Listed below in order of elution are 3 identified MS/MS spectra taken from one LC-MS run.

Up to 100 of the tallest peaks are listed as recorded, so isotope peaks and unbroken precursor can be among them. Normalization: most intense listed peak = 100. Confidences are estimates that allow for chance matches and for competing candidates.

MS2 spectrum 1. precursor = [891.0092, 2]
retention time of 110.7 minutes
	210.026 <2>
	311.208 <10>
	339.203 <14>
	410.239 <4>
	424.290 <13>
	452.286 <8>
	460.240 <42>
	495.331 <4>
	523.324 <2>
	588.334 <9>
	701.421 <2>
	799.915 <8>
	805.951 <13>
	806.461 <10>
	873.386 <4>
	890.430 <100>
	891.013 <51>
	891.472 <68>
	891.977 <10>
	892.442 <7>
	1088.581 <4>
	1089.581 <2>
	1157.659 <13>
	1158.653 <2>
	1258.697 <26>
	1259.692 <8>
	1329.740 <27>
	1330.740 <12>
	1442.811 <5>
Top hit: LGPALATGNSVVLKPSEK - 0.90
Share of listed intensity explained: 54% | Bond coverage: 8 of 17 | Taxon: Pseudomonas putida
Peak annotations:
m/z 311.208: a4
m/z 339.203: b4
m/z 424.290: a5
m/z 452.286: b5
m/z 460.240: y4
m/z 495.331: a6
m/z 523.324: b6
m/z 588.334: y5
m/z 701.421: y6
m/z 805.951: y16++
m/z 891.013: precursor++
m/z 1157.659: y11
m/z 1158.653: y11 13C
m/z 1258.697: y12
m/z 1259.692: y12 13C
m/z 1329.740: y13
m/z 1330.740: y13 13C
m/z 1442.811: y14

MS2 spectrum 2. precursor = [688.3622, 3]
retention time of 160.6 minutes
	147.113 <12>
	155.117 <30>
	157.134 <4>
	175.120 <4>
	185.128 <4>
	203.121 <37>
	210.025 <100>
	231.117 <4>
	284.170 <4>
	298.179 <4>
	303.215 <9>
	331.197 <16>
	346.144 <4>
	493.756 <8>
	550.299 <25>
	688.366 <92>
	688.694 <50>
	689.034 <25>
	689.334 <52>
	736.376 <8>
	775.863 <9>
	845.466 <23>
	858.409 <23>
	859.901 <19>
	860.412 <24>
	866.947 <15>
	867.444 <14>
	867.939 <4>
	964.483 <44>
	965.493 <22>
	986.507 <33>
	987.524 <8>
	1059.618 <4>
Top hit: YRAFPTIDLPDRTWPSK - 0.90
Share of listed intensity explained: 50% | Bond coverage: 5 of 16 | Taxon: Pseudomonas putida
Peak annotations:
m/z 147.113: y1
m/z 331.197: y3
m/z 493.756: y8++
m/z 550.299: y9++
m/z 688.366: precursor+++
m/z 688.694: precursor+++ 13C
m/z 689.034: precursor+++ 13C2
m/z 736.376: b6
m/z 866.947: b14++
m/z 867.444: b14++ 13C
m/z 867.939: b14++ 13C2
m/z 964.483: b8
m/z 965.493: b8 13C
m/z 986.507: y8

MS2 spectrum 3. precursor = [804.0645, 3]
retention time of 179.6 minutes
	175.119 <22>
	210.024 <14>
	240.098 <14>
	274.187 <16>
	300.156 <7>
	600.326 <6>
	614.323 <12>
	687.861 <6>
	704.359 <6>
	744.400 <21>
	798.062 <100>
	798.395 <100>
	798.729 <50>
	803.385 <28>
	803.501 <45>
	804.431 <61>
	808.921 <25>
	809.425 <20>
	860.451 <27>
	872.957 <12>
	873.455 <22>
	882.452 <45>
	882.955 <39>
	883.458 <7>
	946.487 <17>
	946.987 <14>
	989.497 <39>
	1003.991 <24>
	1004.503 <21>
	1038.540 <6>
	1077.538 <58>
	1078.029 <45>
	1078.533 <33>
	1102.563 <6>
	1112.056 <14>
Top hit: QQFDQFELFAATRPEQVAER - 0.90
Share of listed intensity explained: 61% | Bond coverage: 9 of 19 | Taxon: Pseudomonas putida
Peak annotations:
m/z 175.119: y1
m/z 240.098: b2-NH3
m/z 300.156: int(VAE)
m/z 614.323: y11++
m/z 687.861: y12++
m/z 744.400: y13++
m/z 798.062: precursor-H2O+++
m/z 798.395: precursor-H2O+++ 13C
m/z 798.729: precursor-H2O+++ 13C2
m/z 808.921: y14++
m/z 809.425: y14++ 13C
m/z 873.455: y15-H2O++
m/z 882.452: y15++
m/z 882.955: y15++ 13C
m/z 883.458: y15++ 13C2
m/z 946.487: y16++
m/z 946.987: y16++ 13C
m/z 1003.991: y17++
m/z 1077.538: y18++

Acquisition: In terms of species, the sample is from Pseudomonas putida KT2440. The sample: strain: PaW85 (KT2440 isogenic); material: whole cells; genotype: truA deletion; medium: M9 glucose + casamino acids; time: mid-log phase. Digest: trypsin. Data were collected on LTQ Orbitrap XL.